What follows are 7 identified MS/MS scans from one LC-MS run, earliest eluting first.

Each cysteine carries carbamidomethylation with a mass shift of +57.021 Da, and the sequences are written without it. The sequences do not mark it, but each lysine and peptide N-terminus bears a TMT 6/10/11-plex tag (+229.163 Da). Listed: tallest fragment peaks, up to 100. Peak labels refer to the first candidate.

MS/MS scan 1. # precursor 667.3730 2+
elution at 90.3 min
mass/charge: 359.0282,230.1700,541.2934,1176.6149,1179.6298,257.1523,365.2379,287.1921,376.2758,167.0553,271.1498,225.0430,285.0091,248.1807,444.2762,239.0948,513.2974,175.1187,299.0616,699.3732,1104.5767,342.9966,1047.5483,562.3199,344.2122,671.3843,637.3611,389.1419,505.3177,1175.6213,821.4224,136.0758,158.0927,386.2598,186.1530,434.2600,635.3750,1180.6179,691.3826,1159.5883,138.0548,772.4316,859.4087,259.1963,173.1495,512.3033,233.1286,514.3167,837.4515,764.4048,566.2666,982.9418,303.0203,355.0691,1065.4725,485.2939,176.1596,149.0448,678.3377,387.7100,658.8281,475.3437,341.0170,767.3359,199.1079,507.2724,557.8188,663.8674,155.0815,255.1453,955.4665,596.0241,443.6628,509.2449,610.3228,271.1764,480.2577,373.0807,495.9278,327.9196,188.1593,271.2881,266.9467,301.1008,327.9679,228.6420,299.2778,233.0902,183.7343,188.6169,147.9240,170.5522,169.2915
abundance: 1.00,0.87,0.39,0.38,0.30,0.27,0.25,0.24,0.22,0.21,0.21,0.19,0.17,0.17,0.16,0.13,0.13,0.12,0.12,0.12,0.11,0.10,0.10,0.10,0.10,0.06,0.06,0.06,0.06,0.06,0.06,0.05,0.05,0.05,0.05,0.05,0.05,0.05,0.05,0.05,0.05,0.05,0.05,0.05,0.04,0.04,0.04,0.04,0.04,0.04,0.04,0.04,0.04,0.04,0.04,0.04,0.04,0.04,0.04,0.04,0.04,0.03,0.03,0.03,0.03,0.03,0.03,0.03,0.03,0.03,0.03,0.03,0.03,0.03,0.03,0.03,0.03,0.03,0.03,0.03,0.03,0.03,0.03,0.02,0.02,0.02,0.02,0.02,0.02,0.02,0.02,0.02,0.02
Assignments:
- 376.2758: y1 +K
- 475.3437: y2 +V
- 635.3750: y3 +C
- 772.4316: y4 +H
- 287.1921: b1 +G
- 434.2600: b2 +F
- 562.3199: b3 +Q
- 699.3732: b4 +H
- 859.4087: b5 +C
- 259.1963: a1
- 671.3843: a4
- 230.1700: tag ion
Ranking:
  GFQHCVK (confidence 90%)
Monoisotopic mass: 1332.7378 Da; Intensity explained: 22%; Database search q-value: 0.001; Precursor neutral mass: 1332.731 Da; Order not shown by the fragments: none

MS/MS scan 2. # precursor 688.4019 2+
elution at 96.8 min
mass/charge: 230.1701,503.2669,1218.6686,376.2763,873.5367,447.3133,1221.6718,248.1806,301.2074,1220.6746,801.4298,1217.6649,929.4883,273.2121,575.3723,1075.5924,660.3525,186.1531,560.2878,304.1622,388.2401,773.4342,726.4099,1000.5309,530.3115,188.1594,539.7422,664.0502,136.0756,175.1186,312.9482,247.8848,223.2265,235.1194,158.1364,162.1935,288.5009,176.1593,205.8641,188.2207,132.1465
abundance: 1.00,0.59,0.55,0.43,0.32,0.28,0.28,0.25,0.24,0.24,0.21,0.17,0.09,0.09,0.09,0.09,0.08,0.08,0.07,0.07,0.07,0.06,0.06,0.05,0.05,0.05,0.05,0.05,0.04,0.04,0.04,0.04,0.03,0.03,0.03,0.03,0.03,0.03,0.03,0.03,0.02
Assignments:
- 376.2763: y1 +K
- 447.3133: y2 +A
- 575.3723: y3 +Q
- 873.5367: y6 +GQL
- 1075.5924: y8 +SD
- 301.2074: b1 +A
- 388.2401: b2 +S
- 503.2669: b3 +D
- 560.2878: b4 +G
- 801.4298: b6 +QL
- 929.4883: b7 +Q
- 1000.5309: b8 +A
- 273.2121: a1
- 773.4342: a6
- 230.1701: tag ion
Ranking:
  ASDGQLQAK (confidence 99%)
Monoisotopic mass: 1374.7873 Da; Intensity explained: 60%; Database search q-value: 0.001; Precursor neutral mass: 1374.789 Da; Order not shown by the fragments: Q5-L6

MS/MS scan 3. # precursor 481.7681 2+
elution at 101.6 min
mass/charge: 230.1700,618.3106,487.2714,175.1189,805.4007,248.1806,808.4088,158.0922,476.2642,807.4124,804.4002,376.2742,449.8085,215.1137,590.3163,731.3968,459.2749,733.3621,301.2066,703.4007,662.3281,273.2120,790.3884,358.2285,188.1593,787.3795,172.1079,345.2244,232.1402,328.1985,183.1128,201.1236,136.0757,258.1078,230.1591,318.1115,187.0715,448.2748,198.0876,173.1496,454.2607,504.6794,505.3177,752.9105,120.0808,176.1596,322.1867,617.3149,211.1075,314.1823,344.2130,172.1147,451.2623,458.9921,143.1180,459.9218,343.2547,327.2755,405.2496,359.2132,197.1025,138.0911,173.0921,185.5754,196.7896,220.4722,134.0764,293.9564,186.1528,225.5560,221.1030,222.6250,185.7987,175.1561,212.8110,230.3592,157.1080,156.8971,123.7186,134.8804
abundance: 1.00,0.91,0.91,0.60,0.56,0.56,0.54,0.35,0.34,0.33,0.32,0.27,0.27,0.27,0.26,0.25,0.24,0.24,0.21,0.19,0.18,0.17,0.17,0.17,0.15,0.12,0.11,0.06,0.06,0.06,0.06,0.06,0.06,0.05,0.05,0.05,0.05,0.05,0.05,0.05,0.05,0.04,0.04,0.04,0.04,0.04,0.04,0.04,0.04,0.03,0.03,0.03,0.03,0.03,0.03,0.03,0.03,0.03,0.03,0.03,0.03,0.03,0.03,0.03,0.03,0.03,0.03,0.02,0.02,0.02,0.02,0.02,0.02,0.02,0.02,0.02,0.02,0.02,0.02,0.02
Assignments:
- 175.1189: y1 +R
- 232.1402: y2 +G
- 345.2244: y3 +L
- 476.2642: y4 +M
- 662.3281: y6 +GE
- 301.2066: b1 +A
- 358.2285: b2 +G
- 487.2714: b3 +E
- 618.3106: b4 +M
- 731.3968: b5 +L
- 157.1080: y1-18
- 158.0922: y1-17
- 215.1137: y2-17
- 328.1985: y3-17
- 273.2120: a1
- 459.2749: a3
- 590.3163: a4
- 703.4007: a5
- 187.0715: int GE
- 318.1115: int GEM
- 230.1700: tag ion
Ranking:
  AGEMLGR (confidence 99%)
Monoisotopic mass: 961.5218 Da; Intensity explained: 55%; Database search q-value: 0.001; Precursor neutral mass: 961.522 Da; Order not shown by the fragments: none

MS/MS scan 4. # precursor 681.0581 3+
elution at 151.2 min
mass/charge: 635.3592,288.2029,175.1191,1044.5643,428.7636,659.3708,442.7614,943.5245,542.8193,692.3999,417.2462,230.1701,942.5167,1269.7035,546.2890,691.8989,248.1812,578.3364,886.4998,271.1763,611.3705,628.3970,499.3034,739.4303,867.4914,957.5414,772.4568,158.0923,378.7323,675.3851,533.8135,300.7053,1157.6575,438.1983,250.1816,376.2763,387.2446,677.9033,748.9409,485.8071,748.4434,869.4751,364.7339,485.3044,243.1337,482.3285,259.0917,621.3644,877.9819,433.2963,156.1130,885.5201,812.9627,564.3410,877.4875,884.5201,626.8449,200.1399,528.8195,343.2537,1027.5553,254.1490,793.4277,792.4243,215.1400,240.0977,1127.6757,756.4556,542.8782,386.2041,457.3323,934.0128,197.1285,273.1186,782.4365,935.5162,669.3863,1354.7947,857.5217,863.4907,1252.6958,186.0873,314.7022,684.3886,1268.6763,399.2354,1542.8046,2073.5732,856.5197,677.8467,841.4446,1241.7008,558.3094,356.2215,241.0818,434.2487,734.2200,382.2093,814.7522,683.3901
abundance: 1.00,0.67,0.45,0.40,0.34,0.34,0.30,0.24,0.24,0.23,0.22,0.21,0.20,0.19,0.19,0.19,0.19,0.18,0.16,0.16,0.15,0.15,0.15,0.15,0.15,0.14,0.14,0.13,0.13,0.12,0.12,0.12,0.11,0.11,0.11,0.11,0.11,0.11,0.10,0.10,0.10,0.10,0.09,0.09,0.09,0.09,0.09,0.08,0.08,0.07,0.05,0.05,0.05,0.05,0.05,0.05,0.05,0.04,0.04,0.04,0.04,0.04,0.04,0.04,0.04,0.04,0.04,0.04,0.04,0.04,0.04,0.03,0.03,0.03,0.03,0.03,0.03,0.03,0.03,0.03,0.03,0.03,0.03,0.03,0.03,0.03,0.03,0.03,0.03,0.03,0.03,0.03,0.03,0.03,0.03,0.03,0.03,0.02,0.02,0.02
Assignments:
- 175.1191: y1 +R
- 288.2029: y2 +L
- 417.2462: y3 +E
- 546.2890: y4 +E
- 659.3708: y5 +I
- 772.4568: y6 +I
- 886.4998: y7 +N
- 957.5414: y8 +A
- 1044.5643: y9 +S
- 1157.6575: y10 +L
- 1542.8046: y13 +EQQ
- 343.2537: b1 +I
- 250.1816: b2^2 +R
- 628.3970: b3 +E
- 314.7022: b3^2
- 756.4556: b4 +Q
- 378.7323: b4^2
- 884.5201: b5 +Q
- 442.7614: b5^2
- 499.3034: b6^2 +L
- 542.8193: b7^2 +S
- 578.3364: b8^2 +A
- 1269.7035: b9 +N
- 635.3592: b9^2
- 691.8989: b10^2 +I
- 748.4434: b11^2 +I
- 812.9627: b12^2 +E
- 877.4875: b13^2 +E
- 158.0923: y1-17
- 271.1763: y2-17
- 399.2354: y3-18
- 869.4751: y7-17
- 1268.6763: y11-17
- 841.4446: y14-17^2
- 482.3285: b2-17
- 611.3705: b3-17
- 739.4303: b4-17
- 867.4914: b5-17
- 434.2487: b5-17^2
- 533.8135: b7-18^2
- 1252.6958: b9-17
- 626.8449: b9-17^2
- 683.3901: b10-17^2
- 856.5197: a5
- 675.3851: p-17^3
- 186.0873: int AN
- 215.1400: int IE-28
- 241.0818: int EE-18
- 243.1337: int IE
- 259.0917: int EE
- 273.1186: int SAN
- 386.2041: int LSAN
- 230.1701: tag ion
- 692.3999: b10^2 M+1
- 748.9409: b11^2 M+1
- 877.9819: b13^2 M+1
- 885.5201: b5 M+1
Ranking:
  IREQQLSANIIEELR (confidence 99%)
Monoisotopic mass: 2040.1530 Da; Intensity explained: 74%; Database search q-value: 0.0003; Precursor neutral mass: 2040.152 Da; Order not shown by the fragments: none

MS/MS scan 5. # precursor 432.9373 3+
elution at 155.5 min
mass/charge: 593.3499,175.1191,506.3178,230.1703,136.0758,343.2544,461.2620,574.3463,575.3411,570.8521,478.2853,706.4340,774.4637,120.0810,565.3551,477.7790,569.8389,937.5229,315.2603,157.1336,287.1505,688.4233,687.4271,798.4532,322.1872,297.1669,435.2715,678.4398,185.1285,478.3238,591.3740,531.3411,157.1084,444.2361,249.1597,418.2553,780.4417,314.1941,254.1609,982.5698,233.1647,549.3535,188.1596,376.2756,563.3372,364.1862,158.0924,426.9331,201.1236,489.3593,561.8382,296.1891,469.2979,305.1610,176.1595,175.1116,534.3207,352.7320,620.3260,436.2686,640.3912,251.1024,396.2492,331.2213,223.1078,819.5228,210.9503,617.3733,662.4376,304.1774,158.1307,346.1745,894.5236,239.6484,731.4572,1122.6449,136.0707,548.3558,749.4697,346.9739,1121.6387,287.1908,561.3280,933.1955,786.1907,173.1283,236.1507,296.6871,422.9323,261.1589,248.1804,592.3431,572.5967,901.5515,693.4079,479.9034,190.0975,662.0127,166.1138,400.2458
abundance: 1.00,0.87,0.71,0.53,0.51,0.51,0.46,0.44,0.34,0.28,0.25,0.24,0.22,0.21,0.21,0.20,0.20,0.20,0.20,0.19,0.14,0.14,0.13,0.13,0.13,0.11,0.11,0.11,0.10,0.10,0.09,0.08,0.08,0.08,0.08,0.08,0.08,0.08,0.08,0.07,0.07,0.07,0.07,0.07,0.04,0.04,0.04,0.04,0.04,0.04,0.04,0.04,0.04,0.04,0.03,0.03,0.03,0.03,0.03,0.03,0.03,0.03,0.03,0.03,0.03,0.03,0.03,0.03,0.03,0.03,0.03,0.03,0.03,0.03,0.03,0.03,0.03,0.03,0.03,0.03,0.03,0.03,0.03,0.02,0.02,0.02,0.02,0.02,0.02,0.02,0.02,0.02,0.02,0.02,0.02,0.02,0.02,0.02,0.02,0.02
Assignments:
- 175.1191: y1 +R
- 331.2213: y2 +R
- 166.1138: y2^2
- 478.2853: y3 +F
- 239.6484: y3^2
- 591.3740: y4 +L
- 296.1891: y4^2
- 352.7320: y5^2 +L
- 396.2492: y6^2 +S
- 477.7790: y7^2 +Y
- 343.2544: b1 +L
- 506.3178: b2 +Y
- 593.3499: b3 +S
- 706.4340: b4 +L
- 819.5228: b5 +L
- 157.1084: y1-18
- 158.0924: y1-17
- 314.1941: y2-17
- 461.2620: y3-17
- 574.3463: y4-17
- 687.4271: y5-17
- 774.4637: y6-17
- 937.5229: y7-17
- 575.3411: b3-18
- 688.4233: b4-18
- 315.2603: a1
- 478.3238: a2
- 565.3551: a3
- 678.4398: a4
- 426.9331: p-18^3
- 173.1283: int SL-28
- 201.1236: int SL
- 223.1078: int YS-28
- 233.1647: int LF-28
- 251.1024: int YS
- 261.1589: int LF
- 304.1774: int FR
- 346.1745: int YSL-18
- 364.1862: int YSL
- 120.0810: Imm-F
- 136.0758: Imm-Y
- 230.1703: tag ion
Ranking:
  LYSLLFRR (confidence 99%)
Monoisotopic mass: 1295.7917 Da; Intensity explained: 72%; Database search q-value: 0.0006; Precursor neutral mass: 1295.790 Da; Order not shown by the fragments: none

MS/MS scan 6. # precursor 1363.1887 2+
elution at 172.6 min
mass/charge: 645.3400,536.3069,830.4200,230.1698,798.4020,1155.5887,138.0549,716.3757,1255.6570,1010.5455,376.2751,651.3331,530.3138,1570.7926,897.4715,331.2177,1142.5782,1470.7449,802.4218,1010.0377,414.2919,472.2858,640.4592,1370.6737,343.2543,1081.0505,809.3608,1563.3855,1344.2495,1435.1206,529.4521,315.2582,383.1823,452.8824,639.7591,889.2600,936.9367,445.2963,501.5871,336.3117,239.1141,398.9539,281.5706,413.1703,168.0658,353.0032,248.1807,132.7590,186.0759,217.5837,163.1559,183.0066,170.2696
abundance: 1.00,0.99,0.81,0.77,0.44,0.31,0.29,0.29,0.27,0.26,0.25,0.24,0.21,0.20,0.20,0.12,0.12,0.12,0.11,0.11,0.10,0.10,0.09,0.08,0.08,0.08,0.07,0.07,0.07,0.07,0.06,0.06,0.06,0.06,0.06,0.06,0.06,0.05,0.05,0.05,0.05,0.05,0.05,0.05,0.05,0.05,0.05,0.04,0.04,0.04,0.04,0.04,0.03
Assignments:
- 376.2751: y1 +K
- 536.3069: y2 +C
- 651.3331: y3 +D
- 798.4020: y4 +F
- 897.4715: y5 +V
- 1142.5782: y8 +SSA
- 1255.6570: y9 +L
- 1370.6737: y10 +D
- 1570.7926: y12 +SI
- 331.2177: b1 +T
- 530.3138: b3 +AQ
- 645.3400: b4 +D
- 716.3757: b5 +A
- 830.4200: b6 +N
- 1155.5887: b9 +PLD
- 802.4218: a6
- 230.1698: tag ion
Ranking:
  TAQDANPLDSIDLSSAVFDCK (confidence 99%)
Monoisotopic mass: 2724.3682 Da; Intensity explained: 71%; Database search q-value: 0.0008; Precursor neutral mass: 2724.363 Da; Order not shown by the fragments: A2-Q3, P7-D9, S10-I11, S14-A16

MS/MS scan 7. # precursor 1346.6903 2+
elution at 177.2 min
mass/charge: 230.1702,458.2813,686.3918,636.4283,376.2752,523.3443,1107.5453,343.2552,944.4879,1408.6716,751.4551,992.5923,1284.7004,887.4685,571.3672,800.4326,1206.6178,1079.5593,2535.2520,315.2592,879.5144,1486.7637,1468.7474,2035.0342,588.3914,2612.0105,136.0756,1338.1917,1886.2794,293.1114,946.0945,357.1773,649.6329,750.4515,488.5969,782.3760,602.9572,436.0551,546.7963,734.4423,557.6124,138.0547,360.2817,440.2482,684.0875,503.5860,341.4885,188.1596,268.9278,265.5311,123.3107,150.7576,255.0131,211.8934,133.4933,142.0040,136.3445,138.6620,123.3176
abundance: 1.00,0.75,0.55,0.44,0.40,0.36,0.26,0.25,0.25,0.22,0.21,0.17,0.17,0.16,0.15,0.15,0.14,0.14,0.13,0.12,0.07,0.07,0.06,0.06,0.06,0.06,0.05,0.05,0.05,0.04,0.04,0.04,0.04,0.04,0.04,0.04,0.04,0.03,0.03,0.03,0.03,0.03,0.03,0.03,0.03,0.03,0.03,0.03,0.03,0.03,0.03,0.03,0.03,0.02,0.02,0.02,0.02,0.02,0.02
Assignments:
- 376.2752: y1 +K
- 523.3443: y2 +F
- 636.4283: y3 +L
- 751.4551: y4 +D
- 879.5144: y5 +Q
- 992.5923: y6 +L
- 1284.7004: y8 +YE
- 1486.7637: y10 +SD
- 343.2552: b1 +I
- 458.2813: b2 +D
- 571.3672: b3 +I
- 686.3918: b4 +D
- 800.4326: b5 +N
- 887.4685: b6 +S
- 944.4879: b7 +G
- 1107.5453: b8 +Y
- 1206.6178: b9 +V
- 1408.6716: b11 +SD
- 1468.7474: y10-18
- 315.2592: a1
- 1079.5593: a8
- 293.1114: int YE
- 357.1773: int LQD
- 136.0756: Imm-Y
- 230.1702: tag ion
Ranking:
  IDIDNSGYVSDYELQDLFK (confidence 99%)
Monoisotopic mass: 2691.3685 Da; Intensity explained: 83%; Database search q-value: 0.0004; Precursor neutral mass: 2691.366 Da; Order not shown by the fragments: S10-D11, Y12-E13

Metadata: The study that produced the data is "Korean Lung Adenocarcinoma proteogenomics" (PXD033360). The sample was taken from Homo sapiens. The protein sample was treated with trypsin for digestion. Note that the data were acquired on Q Exactive with HCD fragmentation.